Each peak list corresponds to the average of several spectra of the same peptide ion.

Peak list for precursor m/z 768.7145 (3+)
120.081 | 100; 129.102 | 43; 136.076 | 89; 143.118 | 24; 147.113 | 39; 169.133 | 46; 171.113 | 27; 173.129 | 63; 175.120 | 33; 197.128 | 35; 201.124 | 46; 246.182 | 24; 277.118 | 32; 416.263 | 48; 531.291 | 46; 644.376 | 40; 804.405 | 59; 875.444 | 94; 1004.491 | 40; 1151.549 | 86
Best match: GLSGSQQGLEPVFEAC[Carbamidomethyl]LDQLR (0.90)
Formula: C98H158N28O34S | Explained intensity: 81% | From protein: Keratin, type II cytoskeletal 78 (KRT78, Q8N1N4)
Explained peaks: {"175.120": "y1 +R", "416.263": "y3 +QL", "531.291": "y4 +D", "644.376": "y5 +L", "804.405": "y6 +C[Carbamidomethyl]", "875.444": "y7 +A", "1004.491": "y8 +E", "1151.549": "y9 +F", "171.113": "b2 +GL", "143.118": "a2", "169.133": "int PV-CO", "173.129": "int LS-CO", "197.128": "int PV", "201.124": "int LS", "277.118": "int FE", "120.081": "imm. F"}

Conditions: Sample origin: Homo sapiens. Fragmentation method: HCD.